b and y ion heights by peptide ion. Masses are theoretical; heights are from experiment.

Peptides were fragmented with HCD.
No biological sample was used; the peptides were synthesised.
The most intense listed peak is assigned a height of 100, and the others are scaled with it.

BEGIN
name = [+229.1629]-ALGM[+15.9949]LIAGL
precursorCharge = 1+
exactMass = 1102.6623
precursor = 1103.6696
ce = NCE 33
260.160;2 (y3)
301.207;73 (b1)
373.245;3 (y4)
414.291;82 (b2)
471.313;58 (b3)
486.329;2 (y5)
618.348;79 (b4)
731.432;100 (b5)
844.516;84 (b6)
915.553;44 (b7)
972.575;15 (b8)
END

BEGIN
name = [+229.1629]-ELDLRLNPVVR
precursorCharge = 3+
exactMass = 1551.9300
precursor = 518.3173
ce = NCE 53
175.119;100 (y1)
274.187;15 (y2)
349.221;2 (y6++)
359.213;66 (b1)
373.256;9 (y3)
428.758;20 (b5++)
470.309;36 (y4)
472.297;26 (b2)
483.814;4 (y8++)
542.322;8 (b7++)
584.352;14 (y5)
587.324;98 (b3)
697.436;18 (y6)
700.408;11 (b4)
END

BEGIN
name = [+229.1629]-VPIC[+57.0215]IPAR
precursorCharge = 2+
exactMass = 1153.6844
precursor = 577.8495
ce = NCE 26
175.119;8 (y1)
329.239;74 (b1)
343.209;2 (y3)
413.734;4 (y7++)
539.375;1 (b3)
616.324;2 (y5)
699.406;4 (b4)
729.408;1 (y6)
812.490;10 (b5)
826.460;100 (y7)
980.580;5 (b7)
END

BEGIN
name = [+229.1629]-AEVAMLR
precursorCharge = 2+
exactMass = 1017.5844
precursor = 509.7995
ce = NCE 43
175.119;96 (y1)
288.203;9 (y2)
301.207;15 (b1)
419.243;5 (y3)
430.250;53 (b2)
490.281;8 (y4)
529.318;61 (b3)
589.349;19 (y5)
600.355;100 (b4)
718.392;6 (y6)
731.396;24 (b5)
END

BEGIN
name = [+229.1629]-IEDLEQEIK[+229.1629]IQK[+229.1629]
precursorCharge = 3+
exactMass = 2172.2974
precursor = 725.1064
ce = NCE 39
343.254;54 (b1)
376.276;77 (y1)
472.297;31 (b2)
487.842;23 (y4++)
504.334;62 (y2)
544.384;46 (y5++)
587.324;100 (b3)
608.905;8 (y6++)
617.418;46 (y3)
672.934;31 (y7++)
700.408;31 (b4)
737.456;15 (y8++)
778.950;46 (b9++)
793.998;46 (y9++)
829.450;38 (b5)
835.492;15 (b10++)
851.511;15 (y10++)
899.522;23 (b11++)
916.032;31 (y11++)
957.509;15 (b6)
974.676;23 (y4)
1086.552;23 (b7)
1199.636;8 (b8)
END

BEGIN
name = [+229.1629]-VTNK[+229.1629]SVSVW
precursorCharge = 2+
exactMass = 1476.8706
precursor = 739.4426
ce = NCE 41
205.097;16 (y1)
304.166;4 (y2)
329.239;61 (b1)
430.286;25 (b2)
451.297;31 (b4++)
494.813;87 (b5++)
544.347;83 (b6++)
587.863;100 (b7++)
637.398;12 (b8++)
901.587;19 (b4)
934.556;10 (y6)
988.619;14 (b5)
1048.599;7 (y7)
1087.688;7 (b6)
1149.646;14 (y8)
1174.720;4 (b7)
END

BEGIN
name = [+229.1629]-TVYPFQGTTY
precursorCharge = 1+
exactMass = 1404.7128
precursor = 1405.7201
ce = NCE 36
283.129;2 (y2)
331.218;72 (b1)
430.286;100 (b2)
569.257;1 (y5)
593.350;77 (b3)
690.402;6 (b4)
813.378;3 (y7)
837.471;9 (b5)
965.529;5 (b6)
1022.551;3 (b7)
1123.599;1 (b8)
END